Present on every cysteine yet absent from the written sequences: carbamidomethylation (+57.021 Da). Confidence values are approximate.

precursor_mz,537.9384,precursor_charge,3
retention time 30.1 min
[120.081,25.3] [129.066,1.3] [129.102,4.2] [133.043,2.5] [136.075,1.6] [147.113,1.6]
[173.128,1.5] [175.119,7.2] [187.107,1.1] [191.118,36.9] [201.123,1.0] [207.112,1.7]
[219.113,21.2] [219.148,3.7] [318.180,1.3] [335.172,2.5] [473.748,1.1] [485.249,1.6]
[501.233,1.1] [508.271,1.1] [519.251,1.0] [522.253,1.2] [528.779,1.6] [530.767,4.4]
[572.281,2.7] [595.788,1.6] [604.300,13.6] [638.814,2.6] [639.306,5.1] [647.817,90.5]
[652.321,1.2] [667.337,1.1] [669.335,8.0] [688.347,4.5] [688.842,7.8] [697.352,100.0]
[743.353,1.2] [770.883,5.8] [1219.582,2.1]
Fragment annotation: y1 at 175.119; y7^2 at 473.748; y8^2 at 530.767; y9^2 at 604.300; y10^2 at 647.817; y11^2 at 697.352; y12^2 at 770.883; b2 at 219.113; b3 at 318.180; y5-17 at 743.353; y8-17^2 at 522.253; y9-17^2 at 595.788; y10-18^2 at 638.814; y10-17^2 at 639.306; y11-18^2 at 688.347; y11-17^2 at 688.842; a2 at 191.118; internal VS at 187.107; F immonium at 120.081; Y immonium at 136.075
Best match: AFVSFNSVRYHER (confidence 99%)
Modified residues: none; Matched intensity: 89%; Bonds covered: 7 of 12; Neutral mass: 1610.793 Da; Residues the ladder does not order: S7-E12

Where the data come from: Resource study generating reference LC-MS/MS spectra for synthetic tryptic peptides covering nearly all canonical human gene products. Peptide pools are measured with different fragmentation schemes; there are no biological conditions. Experimental condition: run type: standard. The method of fragmentation was HCD. Origin: chemical peptide synthesis.